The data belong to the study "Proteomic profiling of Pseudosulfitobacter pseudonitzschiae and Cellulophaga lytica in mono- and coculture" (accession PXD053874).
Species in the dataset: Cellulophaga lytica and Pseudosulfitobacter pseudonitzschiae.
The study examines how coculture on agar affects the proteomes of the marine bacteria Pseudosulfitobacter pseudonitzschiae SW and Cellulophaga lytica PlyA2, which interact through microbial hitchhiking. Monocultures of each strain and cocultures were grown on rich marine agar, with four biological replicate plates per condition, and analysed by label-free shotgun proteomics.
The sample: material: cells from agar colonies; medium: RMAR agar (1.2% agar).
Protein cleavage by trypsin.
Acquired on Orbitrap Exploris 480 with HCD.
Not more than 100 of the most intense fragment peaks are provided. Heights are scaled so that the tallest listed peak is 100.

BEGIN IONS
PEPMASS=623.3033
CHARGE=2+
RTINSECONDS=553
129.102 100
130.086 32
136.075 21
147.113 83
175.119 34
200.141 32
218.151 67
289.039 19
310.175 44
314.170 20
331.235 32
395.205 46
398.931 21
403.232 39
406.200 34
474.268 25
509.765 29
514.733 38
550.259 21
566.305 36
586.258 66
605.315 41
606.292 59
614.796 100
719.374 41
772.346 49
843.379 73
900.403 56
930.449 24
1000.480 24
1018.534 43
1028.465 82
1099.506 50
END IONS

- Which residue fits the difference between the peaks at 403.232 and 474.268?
  Observed difference: 71.036. Matching residue: alanine (A). Residue mass: 71.037.

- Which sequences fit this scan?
  1. AQRDDWAGQAK 0.99

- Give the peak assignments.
  - y1-H2O, 129.102
- y1-NH3, 130.086
- y1, 147.113
- y2-H2O, 200.141
- y2, 218.151
- y4, 403.232
- y5, 474.268
- b9++, 514.733
- b10++, 550.259
- b5, 586.258
- precursor-NH3++, 614.796
- b6, 772.346
- b7, 843.379
- b8, 900.403
- b9, 1028.465
- b10, 1099.506